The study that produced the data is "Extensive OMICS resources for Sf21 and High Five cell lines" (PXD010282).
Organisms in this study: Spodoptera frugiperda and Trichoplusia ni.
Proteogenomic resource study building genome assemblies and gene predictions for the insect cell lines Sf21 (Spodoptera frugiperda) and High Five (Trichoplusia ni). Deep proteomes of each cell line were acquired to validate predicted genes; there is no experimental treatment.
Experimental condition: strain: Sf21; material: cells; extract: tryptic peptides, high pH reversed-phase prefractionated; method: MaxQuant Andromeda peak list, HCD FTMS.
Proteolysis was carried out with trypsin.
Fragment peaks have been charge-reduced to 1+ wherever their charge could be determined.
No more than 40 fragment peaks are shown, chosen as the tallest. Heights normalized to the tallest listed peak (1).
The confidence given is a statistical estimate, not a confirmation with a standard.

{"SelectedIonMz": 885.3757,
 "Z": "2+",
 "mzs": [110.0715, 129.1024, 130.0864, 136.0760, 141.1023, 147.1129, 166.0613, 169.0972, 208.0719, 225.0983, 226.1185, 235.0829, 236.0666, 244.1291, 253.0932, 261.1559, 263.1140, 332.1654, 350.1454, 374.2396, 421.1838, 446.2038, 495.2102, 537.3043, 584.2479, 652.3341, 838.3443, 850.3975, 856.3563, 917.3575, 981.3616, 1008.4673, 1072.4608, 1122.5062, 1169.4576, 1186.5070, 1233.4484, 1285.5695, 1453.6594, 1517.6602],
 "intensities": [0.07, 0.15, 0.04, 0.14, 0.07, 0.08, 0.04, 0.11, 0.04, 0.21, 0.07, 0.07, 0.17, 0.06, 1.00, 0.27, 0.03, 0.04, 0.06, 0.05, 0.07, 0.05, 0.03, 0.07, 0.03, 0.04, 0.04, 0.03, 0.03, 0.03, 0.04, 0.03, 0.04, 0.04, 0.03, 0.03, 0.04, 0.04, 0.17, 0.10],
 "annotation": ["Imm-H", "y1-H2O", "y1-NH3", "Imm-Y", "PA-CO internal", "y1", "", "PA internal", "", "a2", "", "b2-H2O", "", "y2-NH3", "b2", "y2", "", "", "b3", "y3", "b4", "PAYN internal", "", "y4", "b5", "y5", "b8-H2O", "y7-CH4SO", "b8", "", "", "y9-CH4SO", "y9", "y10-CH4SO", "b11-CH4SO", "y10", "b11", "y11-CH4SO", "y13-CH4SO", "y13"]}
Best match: DHPAYNSAM[+15.9949]DDYINK (confidence 99%)
Mods: oxidation on M9
Molecular formula: C75H108N20O28S
Calculated monoisotopic mass: 1768.7363 Da
Measured neutral mass: 1768.737 Da
Stretches of unproven order: D1-H2, S7-A8, M9-D10